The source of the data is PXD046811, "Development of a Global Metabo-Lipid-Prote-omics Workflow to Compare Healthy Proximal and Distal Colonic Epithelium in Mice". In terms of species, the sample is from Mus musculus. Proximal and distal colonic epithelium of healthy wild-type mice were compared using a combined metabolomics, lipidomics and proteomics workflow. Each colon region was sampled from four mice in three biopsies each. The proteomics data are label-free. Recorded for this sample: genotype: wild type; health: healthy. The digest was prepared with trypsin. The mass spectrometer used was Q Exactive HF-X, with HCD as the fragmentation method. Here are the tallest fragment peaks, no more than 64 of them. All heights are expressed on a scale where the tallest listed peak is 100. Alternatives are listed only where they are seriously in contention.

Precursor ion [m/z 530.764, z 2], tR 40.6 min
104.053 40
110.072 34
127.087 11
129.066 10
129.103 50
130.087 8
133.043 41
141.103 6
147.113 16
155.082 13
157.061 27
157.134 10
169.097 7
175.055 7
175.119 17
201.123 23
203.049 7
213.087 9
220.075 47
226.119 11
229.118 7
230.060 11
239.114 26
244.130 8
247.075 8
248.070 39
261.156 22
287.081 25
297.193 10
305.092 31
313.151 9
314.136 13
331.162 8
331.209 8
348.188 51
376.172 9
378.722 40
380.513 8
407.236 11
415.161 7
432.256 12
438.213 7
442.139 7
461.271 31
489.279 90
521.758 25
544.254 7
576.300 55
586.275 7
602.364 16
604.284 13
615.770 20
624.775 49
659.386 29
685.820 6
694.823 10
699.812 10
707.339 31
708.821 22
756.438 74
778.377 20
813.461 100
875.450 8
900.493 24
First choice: C(cam)SGPGLGTGVR - 99%
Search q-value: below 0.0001; Measured neutral mass: 1059.513 Da; Stretches of unproven order: G9-V10
Interpreted peaks:
int GP-CO	127.09
a_1	133.04
int GP	155.08
y_1	175.12
a_2	220.08
b_2-H2O	230.06
b_2	248.07
b_3-H2O	287.08
b_3	305.09
y_3	331.21
y_8++	378.72
y_9++	407.24
y_4	432.26
y_5	489.28
precursor-H2O++	521.76
y_6	602.36
y_7	659.39
y_8	756.44
y_9	813.46
y_10	900.49